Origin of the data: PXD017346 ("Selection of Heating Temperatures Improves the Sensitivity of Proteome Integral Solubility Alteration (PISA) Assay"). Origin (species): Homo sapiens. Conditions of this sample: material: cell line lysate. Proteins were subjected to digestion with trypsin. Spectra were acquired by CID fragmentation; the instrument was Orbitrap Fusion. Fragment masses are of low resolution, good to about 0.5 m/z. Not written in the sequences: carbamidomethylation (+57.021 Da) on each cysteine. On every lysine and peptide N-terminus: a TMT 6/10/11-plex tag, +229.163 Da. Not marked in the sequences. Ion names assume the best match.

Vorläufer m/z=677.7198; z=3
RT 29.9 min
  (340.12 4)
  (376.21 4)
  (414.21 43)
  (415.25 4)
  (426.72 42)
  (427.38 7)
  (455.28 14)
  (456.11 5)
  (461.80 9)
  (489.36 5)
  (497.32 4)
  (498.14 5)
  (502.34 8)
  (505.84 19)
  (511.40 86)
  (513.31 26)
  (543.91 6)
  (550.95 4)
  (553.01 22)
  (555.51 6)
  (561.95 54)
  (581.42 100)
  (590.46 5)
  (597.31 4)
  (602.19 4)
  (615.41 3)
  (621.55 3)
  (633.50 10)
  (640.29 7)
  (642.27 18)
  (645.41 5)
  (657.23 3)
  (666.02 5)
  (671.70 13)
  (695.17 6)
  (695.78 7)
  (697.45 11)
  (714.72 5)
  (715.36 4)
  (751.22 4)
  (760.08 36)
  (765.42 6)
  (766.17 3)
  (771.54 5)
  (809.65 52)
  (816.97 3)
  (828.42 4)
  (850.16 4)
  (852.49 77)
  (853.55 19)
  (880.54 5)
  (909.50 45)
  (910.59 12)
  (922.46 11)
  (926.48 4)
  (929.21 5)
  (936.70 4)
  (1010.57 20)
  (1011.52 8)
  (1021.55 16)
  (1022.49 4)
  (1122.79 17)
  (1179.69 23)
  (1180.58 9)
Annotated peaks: y4 at 414.21; y5 at 513.31; y6 at 642.27; y8 at 852.49; y8²⁺ at 426.72; y9 at 909.50; y9²⁺ at 455.28; y10 at 1010.57; y10²⁺ at 505.84; y11²⁺ at 555.51; b3 at 511.40; b4 at 640.29; b5 at 697.45; b7 at 922.46; b7²⁺ at 461.80; b8 at 1021.55; b9²⁺ at 561.95; b10 at 1179.69; b10²⁺ at 590.46; b13²⁺ at 760.08; b14²⁺ at 809.65; b17²⁺ at 929.21; b9-H2O²⁺ at 553.01; b10-H2O²⁺ at 581.42; precursor-H2O³⁺ at 671.70; y4 isotope at 415.25; y8 isotope at 853.55; y9 isotope at 910.59; y10 isotope at 1011.52; b8 isotope at 1022.49; b10 isotope at 1180.58
Peptide matches: {"PLAEGPQVTGPIEVPAAR": "firm, 99%"}
Chemical formula: C88[13C]4H152N23[15N]O27 | Calculated mass: 2030.1363 Da | Precursor error: +0.6 ppm | Bonds covered: 11 of 17 | Species: Homo sapiens | Measured neutral mass: 2030.138 Da